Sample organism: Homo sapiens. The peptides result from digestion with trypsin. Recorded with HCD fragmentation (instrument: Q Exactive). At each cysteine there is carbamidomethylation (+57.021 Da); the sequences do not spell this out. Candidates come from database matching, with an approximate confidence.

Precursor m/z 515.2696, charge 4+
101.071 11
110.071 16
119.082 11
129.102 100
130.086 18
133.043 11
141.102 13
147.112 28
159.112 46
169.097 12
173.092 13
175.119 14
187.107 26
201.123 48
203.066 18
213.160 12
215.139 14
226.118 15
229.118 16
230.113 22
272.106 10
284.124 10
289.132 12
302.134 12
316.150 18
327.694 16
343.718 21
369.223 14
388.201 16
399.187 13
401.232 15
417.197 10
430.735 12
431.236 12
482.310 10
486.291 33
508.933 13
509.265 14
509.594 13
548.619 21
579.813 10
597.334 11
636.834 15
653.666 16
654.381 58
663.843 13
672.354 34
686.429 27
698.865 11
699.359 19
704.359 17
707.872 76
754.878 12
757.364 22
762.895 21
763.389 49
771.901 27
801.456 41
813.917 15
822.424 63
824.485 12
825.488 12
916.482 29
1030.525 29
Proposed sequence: VSDLTQAANKNN[+0.9840]DALRQAK - 0.98
Monoisotopic mass: 2057.0501 Da; Bonds covered: 14 of 18; Protein match: Desmin (DES, P17661); Protein positions: 300-318; Organism: Homo sapiens; Residues whose order the peaks leave open: A14-A18
Ions assigned: 147.11: y1 | 686.43: y6 | 343.72: y6++ | 801.46: y7 | 401.23: y7++ | 916.48: y8 | 1030.53: y9 | 579.81: y10++ | 636.83: y11++ | 672.35: y12++ | 707.87: y13++ | 771.90: y14++ | 822.42: y15++ | 548.62: y15+++ | 653.67: y18+++ | 187.11: b2 | 302.13: b3 | 129.10: y1-H2O | 130.09: y1-NH3 | 201.12: y2-NH3 | 663.84: y12-NH3++ | 698.87: y13-H2O++ | 699.36: y13-NH3++ | 762.90: y14-H2O++ | 763.39: y14-NH3++ | 813.92: y15-NH3++ | 169.10: b2-H2O | 284.12: b3-H2O | 159.11: a2 | 203.07: internal-SD | 215.14: internal-LT | 229.12: internal-DL | 230.11: internal-TQ | 316.15: internal-SDL | 417.20: internal-SDLT | 101.07: immonium Q